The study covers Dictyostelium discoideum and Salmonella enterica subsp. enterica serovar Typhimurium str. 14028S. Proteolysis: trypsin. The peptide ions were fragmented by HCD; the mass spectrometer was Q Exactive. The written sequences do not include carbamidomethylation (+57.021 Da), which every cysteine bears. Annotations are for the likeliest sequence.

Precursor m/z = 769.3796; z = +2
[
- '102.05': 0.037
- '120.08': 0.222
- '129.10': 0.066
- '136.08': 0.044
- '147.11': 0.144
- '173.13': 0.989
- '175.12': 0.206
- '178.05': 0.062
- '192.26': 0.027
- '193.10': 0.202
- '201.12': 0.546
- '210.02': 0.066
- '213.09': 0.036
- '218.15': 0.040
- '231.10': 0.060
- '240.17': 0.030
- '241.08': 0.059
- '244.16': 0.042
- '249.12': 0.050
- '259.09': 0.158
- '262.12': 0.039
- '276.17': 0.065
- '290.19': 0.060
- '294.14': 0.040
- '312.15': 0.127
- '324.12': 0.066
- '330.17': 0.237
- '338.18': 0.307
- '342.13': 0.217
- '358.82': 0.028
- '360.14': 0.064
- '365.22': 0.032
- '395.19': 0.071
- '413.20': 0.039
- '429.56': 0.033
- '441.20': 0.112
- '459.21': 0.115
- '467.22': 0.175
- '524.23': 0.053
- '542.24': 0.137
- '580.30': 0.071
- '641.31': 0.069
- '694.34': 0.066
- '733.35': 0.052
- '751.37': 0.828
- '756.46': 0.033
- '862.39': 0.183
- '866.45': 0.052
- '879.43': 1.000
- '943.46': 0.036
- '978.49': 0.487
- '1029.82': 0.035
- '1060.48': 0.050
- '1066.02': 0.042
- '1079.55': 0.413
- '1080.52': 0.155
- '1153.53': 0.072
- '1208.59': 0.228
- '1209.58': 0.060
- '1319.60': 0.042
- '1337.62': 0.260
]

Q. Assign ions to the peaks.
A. imm E = 102.05, imm Y = 136.08, a2 = 173.13, y1 = 175.12, b2 = 201.12, int(ET-H2O) = 213.09, int(ET) = 231.10, int(EE-H2O) = 241.08, int(EE) = 259.09, b3-H2O = 312.15, b3 = 330.17, y2 = 338.18, int(EET-H2O) = 342.13, int(EET) = 360.14, b4-H2O = 441.20, b4 = 459.21, y3 = 467.22, b5-H2O = 542.24, y4 = 580.30, b6-H2O = 641.31, y5 = 694.34, y6-H2O = 733.35, y6 = 751.37, y7-NH3 = 862.39, y7 = 879.43, y8 = 978.49, y9 = 1079.55, y10 = 1208.59, y11-H2O = 1319.60, y11 = 1337.62

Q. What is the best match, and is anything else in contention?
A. SIEETVQGNIEYR
Probability correct: 0.99
Next best: none close

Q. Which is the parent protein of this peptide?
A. ABC transporter B family member 2 (abcB2, Q54BT3, Dictyostelium discoideum), residues 465 to 477.

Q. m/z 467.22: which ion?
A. m/z 467.22 corresponds to y3, i.e. the last 3 residues (EYR), charge 1+.